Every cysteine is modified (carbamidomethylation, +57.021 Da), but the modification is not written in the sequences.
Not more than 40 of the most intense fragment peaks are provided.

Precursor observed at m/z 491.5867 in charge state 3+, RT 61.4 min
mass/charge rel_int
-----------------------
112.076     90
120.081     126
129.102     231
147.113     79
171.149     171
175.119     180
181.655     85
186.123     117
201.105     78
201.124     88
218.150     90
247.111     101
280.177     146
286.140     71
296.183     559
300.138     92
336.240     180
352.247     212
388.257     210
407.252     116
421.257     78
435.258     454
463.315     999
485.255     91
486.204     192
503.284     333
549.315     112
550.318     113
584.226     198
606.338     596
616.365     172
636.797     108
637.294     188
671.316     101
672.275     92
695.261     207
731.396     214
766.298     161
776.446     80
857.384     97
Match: GKPMAADADLDGLAK
Confidence: 99%
PTMs: none; Matched intensity: 29%; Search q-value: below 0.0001; Source protein: ATP-dependent zinc metalloprotease FtsH (ftsH, P9WQN3); Location: 348-362; Taxon: Mycobacterium tuberculosis; Order not shown by the fragments: G1-K2, P3-A5, A6-D7, G12-L13
Marked peaks:
y5	503.284
y1-H2O	129.102
y7	731.396
y4	388.257
int(PMAAD)	486.204
y6	616.365
b2	186.123
b7	671.316
b9	857.384
int(PMA)	300.138
b5	485.255
y2	218.150
y2-NH3	201.124
y1	147.113
int(LDG)	286.140

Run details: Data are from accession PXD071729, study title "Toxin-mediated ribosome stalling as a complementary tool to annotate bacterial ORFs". The origin of the sample is Mycobacterium tuberculosis H37Rv. Proteins were proteolysed with trypsin. These spectra were measured on Orbitrap Eclipse.